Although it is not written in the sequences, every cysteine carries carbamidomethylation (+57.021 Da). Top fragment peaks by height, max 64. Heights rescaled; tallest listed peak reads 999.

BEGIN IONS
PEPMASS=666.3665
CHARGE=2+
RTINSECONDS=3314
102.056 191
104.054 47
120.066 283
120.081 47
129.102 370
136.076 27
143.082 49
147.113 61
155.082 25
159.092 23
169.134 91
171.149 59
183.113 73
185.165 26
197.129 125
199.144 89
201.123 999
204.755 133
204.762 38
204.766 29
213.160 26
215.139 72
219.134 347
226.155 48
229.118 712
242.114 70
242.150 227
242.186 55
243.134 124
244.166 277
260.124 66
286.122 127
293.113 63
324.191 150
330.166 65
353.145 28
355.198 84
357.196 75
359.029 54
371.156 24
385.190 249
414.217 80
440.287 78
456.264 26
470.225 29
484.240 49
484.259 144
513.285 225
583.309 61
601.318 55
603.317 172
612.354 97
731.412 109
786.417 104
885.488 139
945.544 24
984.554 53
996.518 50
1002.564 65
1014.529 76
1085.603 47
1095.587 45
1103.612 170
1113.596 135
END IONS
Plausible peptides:
1. VETGTLKPGMVVT (0.99)
Mods: none | Formula: C58H102N14O19S | Explained intensity: 65% | Backbone bonds with an ion: 8 of 12 | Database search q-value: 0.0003 | Stretches of unproven order: V1-E2, T5-L6, P8-M10
Assigned peaks: a2+ 201.123, b2+ 229.118, y2+ 219.134, y1+ 120.066, PGMV internal 385.190, y1-H2O+ 102.056, y6+ 603.317, y11+ 1103.612, PGMVV internal 484.259, b11+ 1113.596, PGM internal 286.122, TL-H2O internal 197.129, y7+ 731.412, VV internal 199.144, KPGM internal 414.217, TLKP internal 440.287, b10+ 1014.529, TL internal 215.139, TGT-H2O internal 242.114, TGT internal 260.124, b3+ 330.166, y10+ 1002.564, b6-H2O+ 583.309, VV-CO internal 171.149, b6+ 601.318, LK internal 242.186, y10-H2O+ 984.554, b10-H2O+ 996.518, KP internal 226.155, imm. M 104.054, y11-H2O+ 1085.603, b11-H2O+ 1095.587, b5-H2O+ 470.225, PG internal 155.082, y9+ 945.544

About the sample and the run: Enzyme used for proteolysis: trypsin. Instrument of acquisition: Q Exactive.